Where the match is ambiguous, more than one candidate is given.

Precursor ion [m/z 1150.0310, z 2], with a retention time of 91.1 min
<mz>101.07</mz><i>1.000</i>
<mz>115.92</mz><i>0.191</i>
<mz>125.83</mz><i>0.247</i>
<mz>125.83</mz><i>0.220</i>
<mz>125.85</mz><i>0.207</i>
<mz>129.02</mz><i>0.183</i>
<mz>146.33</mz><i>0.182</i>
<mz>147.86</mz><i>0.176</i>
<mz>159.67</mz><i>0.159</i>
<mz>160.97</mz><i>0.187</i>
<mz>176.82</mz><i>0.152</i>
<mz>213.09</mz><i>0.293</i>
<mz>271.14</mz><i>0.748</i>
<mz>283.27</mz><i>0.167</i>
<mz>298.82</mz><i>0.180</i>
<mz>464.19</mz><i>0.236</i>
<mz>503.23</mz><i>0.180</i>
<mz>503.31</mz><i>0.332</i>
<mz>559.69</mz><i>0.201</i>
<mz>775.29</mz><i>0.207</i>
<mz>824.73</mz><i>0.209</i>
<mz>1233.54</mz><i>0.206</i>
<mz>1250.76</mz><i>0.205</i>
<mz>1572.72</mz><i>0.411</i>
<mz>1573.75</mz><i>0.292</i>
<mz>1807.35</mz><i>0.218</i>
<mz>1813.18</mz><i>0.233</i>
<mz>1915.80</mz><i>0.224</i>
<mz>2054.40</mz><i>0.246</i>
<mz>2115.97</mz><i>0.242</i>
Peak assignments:
y3 464.19
y10 1233.54
y13 1572.72
b3 271.14
imm(Q) 101.07
Putative IDs: {"AAQLPDMPLEELGQQVDC[+71.0371]DR": "40%"}

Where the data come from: Species listed for the study: Mycobacterium tuberculosis and Homo sapiens. Proteomic survey of sputum and blood plasma from people with active tuberculosis, latent tuberculosis and healthy individuals, aiming to find biomarkers that distinguish infection outcomes. Sample conditions: extract: FASP tryptic digest. Digestion protease: trypsin. Measured on Q Exactive (HCD).